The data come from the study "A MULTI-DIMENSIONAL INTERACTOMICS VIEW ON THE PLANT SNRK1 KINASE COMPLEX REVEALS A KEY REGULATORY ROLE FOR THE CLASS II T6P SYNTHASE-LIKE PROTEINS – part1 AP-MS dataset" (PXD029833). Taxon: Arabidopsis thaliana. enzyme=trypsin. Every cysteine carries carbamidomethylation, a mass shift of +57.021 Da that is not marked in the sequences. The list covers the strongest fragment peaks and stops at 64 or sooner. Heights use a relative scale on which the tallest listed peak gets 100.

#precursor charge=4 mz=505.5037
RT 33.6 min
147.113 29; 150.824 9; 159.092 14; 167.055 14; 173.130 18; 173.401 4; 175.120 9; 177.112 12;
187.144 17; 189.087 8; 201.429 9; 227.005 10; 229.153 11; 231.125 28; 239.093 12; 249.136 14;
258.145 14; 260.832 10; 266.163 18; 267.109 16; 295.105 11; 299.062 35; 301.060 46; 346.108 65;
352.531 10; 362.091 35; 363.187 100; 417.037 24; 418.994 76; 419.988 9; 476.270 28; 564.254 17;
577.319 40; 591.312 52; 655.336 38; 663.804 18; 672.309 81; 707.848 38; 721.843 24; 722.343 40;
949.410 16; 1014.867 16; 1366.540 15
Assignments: 363.187 -> y3, 672.309 -> b10++, 591.312 -> y10++, 722.343 -> b11++ isotope, 577.319 -> y5, 655.336 -> y11++, 147.113 -> y1, 476.270 -> y4, 721.843 -> b11++, 663.804 -> b10-NH3++, 266.163 -> b2, 564.254 -> b4-NH3, 267.109 -> internal HE, 249.136 -> b2-NH3, 159.092 -> imm(W), 258.145 -> y2-H2O
Call: KHEWEQYREGVTLSEK (confidence 99%)
Monoisotopic mass: 2017.9858 Da | Error: -0.0 ppm | Intensity explained: 49% | Cleavages seen: 8 of 15 | Order taken from the database: K1-H2, E3-E5, Y7-G10, S14-E15